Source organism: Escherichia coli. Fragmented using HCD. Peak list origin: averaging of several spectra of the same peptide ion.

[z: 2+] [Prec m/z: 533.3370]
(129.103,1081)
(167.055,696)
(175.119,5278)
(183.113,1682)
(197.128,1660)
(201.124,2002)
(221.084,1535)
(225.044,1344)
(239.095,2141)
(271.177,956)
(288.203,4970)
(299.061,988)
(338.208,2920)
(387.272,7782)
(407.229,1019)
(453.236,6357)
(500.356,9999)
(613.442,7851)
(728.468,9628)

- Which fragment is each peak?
  y1 = 175.119 | y2 = 288.203 | y3 = 387.272 | y4 = 500.356 | y5 = 613.442 | y6 = 728.468 | b3 = 338.208 | b4 = 453.236 | y2-NH3 = 271.177 | a2 = 197.128

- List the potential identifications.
  E[Glu->pyro-Glu]LLDLLVLR, confident, 99%

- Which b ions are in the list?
  b3 and b4.